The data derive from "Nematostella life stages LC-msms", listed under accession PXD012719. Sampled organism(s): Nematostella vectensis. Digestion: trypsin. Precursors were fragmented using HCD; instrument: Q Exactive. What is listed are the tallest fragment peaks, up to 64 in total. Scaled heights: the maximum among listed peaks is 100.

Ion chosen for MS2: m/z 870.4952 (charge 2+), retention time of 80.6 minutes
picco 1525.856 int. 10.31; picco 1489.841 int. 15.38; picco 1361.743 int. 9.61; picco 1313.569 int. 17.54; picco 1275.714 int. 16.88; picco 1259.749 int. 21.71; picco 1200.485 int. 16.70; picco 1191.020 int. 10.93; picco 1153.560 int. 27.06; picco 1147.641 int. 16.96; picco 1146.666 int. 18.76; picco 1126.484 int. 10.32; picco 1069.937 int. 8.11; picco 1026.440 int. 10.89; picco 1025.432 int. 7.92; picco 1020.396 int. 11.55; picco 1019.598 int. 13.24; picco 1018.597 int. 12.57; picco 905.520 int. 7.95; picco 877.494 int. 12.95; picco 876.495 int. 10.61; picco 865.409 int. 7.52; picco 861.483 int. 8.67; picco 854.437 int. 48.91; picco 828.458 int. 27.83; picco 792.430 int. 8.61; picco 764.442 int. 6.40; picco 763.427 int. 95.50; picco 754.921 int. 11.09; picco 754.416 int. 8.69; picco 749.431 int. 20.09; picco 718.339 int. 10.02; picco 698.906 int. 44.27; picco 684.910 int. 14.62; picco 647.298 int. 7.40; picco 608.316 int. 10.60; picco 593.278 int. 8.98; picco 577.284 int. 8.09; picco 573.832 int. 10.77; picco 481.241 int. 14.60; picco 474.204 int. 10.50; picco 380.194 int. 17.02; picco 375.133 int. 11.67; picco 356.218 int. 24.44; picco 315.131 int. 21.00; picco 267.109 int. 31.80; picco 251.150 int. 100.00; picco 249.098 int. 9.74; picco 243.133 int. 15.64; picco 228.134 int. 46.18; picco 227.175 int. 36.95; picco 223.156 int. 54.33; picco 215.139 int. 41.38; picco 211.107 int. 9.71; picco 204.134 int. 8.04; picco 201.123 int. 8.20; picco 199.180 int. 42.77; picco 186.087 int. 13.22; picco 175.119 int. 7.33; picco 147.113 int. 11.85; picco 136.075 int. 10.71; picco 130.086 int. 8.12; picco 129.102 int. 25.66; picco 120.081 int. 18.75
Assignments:
m/z 215.14: y2
m/z 481.24: y4
m/z 1019.60: y9
m/z 1361.74: y12
m/z 1489.84: y13
m/z 251.15: b2
m/z 608.32: b5
m/z 792.43: b7
m/z 905.52: b8
m/z 1018.60: b9
m/z 1146.67: b10
m/z 573.83: b10²⁺
m/z 1259.75: b11
m/z 698.91: b12²⁺
m/z 1525.86: b13
m/z 763.43: b13²⁺
m/z 754.42: b13-H2O²⁺
m/z 754.92: b13-NH3²⁺
m/z 223.16: a2
m/z 764.44: a7
m/z 861.48: p-H2O²⁺
m/z 199.18: internal LL-CO
m/z 227.18: internal LL
m/z 249.10: internal HE-H2O
m/z 267.11: internal HE
m/z 380.19: internal LHE
Leading candidate: HLKNDIALLQLHEPV
Match probability: 0.99
Other candidates: none close
Molecular formula: C79H130N22O22 | Calculated monoisotopic mass: 1738.9730 Da | Precursor error: +1.6 ppm | Cleavages seen: 11 of 14 | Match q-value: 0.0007 | Specificity: one end was not made by the enzyme | Residues whose order the peaks leave open: H1-L2, N4-D5, P14-V15